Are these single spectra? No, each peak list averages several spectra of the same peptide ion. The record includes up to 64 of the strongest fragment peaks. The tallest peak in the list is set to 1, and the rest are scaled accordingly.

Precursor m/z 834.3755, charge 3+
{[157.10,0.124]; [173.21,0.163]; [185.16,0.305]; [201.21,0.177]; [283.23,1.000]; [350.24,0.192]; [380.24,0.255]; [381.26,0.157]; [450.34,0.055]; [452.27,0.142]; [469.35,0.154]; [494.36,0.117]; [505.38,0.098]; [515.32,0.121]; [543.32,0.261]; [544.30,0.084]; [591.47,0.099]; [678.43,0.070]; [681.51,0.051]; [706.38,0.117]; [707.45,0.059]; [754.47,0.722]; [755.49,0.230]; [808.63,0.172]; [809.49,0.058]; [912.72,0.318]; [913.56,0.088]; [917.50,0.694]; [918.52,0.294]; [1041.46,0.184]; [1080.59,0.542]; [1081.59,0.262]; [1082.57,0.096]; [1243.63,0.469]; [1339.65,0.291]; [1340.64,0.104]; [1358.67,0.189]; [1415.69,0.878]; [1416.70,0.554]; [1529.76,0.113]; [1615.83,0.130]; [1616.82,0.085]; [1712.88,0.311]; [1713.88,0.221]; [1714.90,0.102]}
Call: VSYFYEPSIGDYYYGQGHPMK
Reliability: 90%
Matched intensity: 60% | Bonds covered: 9 of 20 | Order not shown by the fragments: V1-Y3, F4-E6, S8-I9, G15-K21
What each peak is:
  754.47 y7+
  917.50 y8+
  1080.59 y9+
  1243.63 y10+
  1358.67 y11+
  1415.69 y12+
  1615.83 y14+
  808.63 y14++
  1712.88 y15+
  350.24 b3+
  494.36 y4-H2O+
  450.34 y8-H2O++
  912.72 y16-H2O++
  469.35 a4+
  755.49 y7+ iso1
  918.52 y8+ iso1
  1081.59 y9+ iso1
  1416.70 y12+ iso1
  1616.82 y14+ iso1
  1713.88 y15+ iso1

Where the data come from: organism=Zea mays. Fragmentation was carried out by HCD. Fragment m/z values are accurate only to about 0.5.